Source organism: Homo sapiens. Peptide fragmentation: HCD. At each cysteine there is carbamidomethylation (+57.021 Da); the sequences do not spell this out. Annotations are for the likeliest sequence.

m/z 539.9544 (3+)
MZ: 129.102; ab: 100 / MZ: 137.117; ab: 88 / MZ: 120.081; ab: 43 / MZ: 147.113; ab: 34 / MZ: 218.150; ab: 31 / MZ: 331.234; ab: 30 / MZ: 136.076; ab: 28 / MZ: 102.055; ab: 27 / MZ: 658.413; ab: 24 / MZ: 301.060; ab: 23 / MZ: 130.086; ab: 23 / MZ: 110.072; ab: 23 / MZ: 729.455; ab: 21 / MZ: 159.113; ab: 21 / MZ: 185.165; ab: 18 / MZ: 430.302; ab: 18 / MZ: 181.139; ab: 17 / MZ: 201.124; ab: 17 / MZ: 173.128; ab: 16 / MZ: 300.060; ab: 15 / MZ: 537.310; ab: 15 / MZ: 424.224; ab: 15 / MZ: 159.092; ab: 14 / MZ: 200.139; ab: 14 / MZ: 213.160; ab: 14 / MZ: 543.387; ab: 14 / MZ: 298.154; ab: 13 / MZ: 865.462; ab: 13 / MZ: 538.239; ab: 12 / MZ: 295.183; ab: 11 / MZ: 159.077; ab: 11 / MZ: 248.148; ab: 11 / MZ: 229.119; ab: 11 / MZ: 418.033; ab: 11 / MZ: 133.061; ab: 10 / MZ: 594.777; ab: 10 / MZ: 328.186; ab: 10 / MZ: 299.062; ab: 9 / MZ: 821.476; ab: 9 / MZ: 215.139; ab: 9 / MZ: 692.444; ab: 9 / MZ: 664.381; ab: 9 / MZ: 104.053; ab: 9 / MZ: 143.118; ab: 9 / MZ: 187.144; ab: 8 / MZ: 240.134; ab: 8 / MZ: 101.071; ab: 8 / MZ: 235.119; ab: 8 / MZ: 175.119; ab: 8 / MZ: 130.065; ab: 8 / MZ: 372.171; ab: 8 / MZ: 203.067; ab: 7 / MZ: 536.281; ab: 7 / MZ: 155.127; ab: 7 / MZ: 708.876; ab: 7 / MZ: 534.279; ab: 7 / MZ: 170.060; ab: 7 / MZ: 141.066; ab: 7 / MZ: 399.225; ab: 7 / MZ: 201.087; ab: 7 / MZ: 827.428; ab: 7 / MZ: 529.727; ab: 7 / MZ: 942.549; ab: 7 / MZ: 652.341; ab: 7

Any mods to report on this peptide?
None.

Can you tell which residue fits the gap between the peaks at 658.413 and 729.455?
Measured gap 71.042 versus residue mass 71.037: a match to alanine (A).

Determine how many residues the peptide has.
14 residues in total.

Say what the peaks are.
129.102 -> y1-H2O, 147.113 -> y1, 218.150 -> y2, 331.234 -> y3, 102.055 -> imm E, 658.413 -> y6, 130.086 -> y1-NH3, 729.455 -> y7, 430.302 -> y4, 201.124 -> y2-NH3, 159.092 -> imm W, 200.139 -> y2-H2O, 543.387 -> y5, 298.154 -> b2-NH3, 538.239 -> b9++, 594.777 -> b10++, 328.186 -> internal DLV, 372.171 -> b6-NH3++, 534.279 -> precursor-NH3+++, 399.225 -> internal ADLV, 529.727 -> b9-NH3++, 652.341 -> y12++

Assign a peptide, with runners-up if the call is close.
  KWKDSDEADLVLAK: secure

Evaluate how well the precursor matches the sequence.
The calculated m/z is 539.9543, so the error is +0.2 ppm.

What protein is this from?
Chromobox protein homolog 3 (CBX3, Q13185), residues 141 to 154.